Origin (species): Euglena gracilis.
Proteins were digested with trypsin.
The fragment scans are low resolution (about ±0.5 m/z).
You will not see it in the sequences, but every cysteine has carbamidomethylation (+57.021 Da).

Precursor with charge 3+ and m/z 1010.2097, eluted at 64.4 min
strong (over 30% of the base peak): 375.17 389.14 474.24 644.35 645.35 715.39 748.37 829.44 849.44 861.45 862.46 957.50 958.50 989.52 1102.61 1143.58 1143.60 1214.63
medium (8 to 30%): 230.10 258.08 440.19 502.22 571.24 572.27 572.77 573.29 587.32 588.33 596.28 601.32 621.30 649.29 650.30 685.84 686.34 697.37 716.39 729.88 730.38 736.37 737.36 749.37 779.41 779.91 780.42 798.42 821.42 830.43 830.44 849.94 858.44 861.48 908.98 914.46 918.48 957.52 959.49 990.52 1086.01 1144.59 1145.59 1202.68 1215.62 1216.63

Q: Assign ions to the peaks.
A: 230.10 a2 | 258.08 b2 | 375.17 y3 | 389.14 b3 | 474.24 y4 | 502.22 b4 | 572.27 y10++ | 587.32 y5 | 621.30 a5 | 644.35 y6 | 645.35 y6 M+1 | 649.29 b5 | 685.84 y13++ | 697.37 y7-H2O | 715.39 y7 | 716.39 y7 M+1 | 729.88 b14++ | 736.37 y14++ | 748.37 b6 | 749.37 b6 M+1 | 779.41 b15++ | 829.44 y8 | 830.43 y8 M+1 | 849.44 b17-H2O++ | 858.44 b17++ | 861.45 b7 | 914.46 y18++ | 918.48 b8 | 957.50 y9 | 989.52 b9 | 990.52 b9 M+1 | 1102.61 b10 | 1143.58 y10 | 1214.63 y11 | 1215.62 y11 M+1

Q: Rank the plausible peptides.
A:
  WAMLFVLGALVGEAVTGVAWQNAGLVEAR [high]

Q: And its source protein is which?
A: Chloroplast light-harvesting protein CP29 Lhcb4 (A4QPH7), residues 129 to 157.

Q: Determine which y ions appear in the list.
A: y3, y4, y5, y6, y7, y8, y9, y10, y11, y13, y14 and y18.